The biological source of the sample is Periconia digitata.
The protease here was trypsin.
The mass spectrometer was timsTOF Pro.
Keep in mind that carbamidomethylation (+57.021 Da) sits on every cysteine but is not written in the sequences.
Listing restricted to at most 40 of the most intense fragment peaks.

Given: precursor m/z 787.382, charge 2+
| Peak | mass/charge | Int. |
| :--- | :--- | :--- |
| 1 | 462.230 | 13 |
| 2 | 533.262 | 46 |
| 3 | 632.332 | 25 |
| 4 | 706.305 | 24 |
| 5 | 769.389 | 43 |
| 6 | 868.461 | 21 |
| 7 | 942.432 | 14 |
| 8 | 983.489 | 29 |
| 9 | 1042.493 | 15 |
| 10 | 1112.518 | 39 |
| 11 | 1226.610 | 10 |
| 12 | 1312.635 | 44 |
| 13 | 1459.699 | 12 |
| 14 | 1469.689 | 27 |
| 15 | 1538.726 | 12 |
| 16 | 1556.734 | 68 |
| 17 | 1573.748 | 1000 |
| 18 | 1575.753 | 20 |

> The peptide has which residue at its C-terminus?
The residue is arginine (R).

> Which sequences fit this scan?
NFSLEDVHVAGTER
Reliability: 0.99

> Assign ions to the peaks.
462.230 (b4), 533.262 (y5), 632.332 (y6), 706.305 (b6), 769.389 (y7), 868.461 (y8), 942.432 (b8), 983.489 (y9), 1112.518 (b10), 1312.635 (y12), 1459.699 (y13), 1573.748 (p)

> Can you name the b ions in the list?
b4, b6, b8 and b10.

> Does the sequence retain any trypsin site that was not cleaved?
Zero missed sites.